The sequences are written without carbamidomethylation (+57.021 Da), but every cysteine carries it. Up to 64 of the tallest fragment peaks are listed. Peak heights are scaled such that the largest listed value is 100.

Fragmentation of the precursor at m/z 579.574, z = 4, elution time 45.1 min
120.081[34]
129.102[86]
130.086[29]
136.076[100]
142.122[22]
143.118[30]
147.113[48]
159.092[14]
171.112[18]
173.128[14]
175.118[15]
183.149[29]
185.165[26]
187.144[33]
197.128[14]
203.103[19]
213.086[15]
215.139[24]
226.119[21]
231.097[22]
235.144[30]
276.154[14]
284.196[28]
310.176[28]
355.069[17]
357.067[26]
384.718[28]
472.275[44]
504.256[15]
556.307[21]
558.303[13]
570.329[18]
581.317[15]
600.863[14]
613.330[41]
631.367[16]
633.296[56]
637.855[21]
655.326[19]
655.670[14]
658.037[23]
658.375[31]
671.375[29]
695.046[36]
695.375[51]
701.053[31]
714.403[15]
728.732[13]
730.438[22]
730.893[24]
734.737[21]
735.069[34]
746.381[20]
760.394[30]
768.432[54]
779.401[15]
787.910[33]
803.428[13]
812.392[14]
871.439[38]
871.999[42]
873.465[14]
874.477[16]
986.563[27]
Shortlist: {"LTETQGELKDLTQKVELLEK": "99%"}
Theoretical neutral mass: 2314.2632 Da; Source protein: Small kinetochore-associated protein (KNSTRN, Q9Y448); Protein positions: 193-212; Precursor neutral mass: 2314.267 Da
Ions assigned:
  129.10 y1-H2O
  147.11 y1
  872.00 y15²⁺
  735.07 y19³⁺ 13C
  187.14 a2
  701.05 y18³⁺
  658.38 y11²⁺
  130.09 y1-NH3
  986.56 y17²⁺
  215.14 b2
  658.04 y17³⁺
  730.44 y6
  734.74 y19³⁺
  631.37 y5
  276.15 y2
  197.13 b2-H2O
  600.86 y10²⁺

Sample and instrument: The sample under study is from Homo sapiens. Protease for the digest: trypsin. These are HCD spectra.